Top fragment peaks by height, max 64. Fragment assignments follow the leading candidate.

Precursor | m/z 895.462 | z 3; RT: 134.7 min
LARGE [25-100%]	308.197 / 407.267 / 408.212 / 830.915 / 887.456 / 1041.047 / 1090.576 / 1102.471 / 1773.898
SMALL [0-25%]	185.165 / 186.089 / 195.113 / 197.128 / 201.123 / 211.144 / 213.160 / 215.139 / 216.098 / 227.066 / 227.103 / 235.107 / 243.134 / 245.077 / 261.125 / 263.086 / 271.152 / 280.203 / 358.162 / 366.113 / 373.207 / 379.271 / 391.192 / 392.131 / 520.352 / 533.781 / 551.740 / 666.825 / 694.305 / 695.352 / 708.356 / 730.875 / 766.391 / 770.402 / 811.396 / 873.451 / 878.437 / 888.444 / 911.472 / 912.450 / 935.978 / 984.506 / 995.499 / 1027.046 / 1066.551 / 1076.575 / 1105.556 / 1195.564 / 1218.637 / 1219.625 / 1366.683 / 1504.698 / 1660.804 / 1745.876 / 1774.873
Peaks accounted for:
185.17: internal LV-CO
195.11: internal PP
211.14: internal LP
213.16: internal LV
215.14: internal EL-CO
227.10: internal PE
243.13: internal EL
245.08: y2-H2O
263.09: y2
271.15: b2
308.20: internal LPP
358.16: internal IED
392.13: y3
407.27: internal PPLV
408.21: b3
520.35: internal PPLVI
533.78: b10(2+)
695.35: b13(2+)
730.88: b14(2+)
766.39: b15(2+)
770.40: b7
830.92: b16(2+)
878.44: b17-H2O(2+)
887.46: b17(2+)
911.47: y8
935.98: b18(2+)
984.51: b19(2+)
995.50: b9
1041.05: b20(2+)
1066.55: b10
1090.58: b21(2+)
1660.80: b16
1773.90: b17
Top candidate: NRHPPPAPQAPPEAAELPPLVIEDE
Reliability: 99%
Modified residues: none | Chemical formula: C120H186N32O38 | Theoretical neutral mass: 2683.3606 Da | Cleavages seen: 16 of 24 | Organism: Caenorhabditis elegans

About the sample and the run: Species in the dataset: Caenorhabditis elegans and Homo sapiens. Digestion enzyme: trypsin. The instrument in this experiment was Q Exactive HF; ions were fragmented by HCD.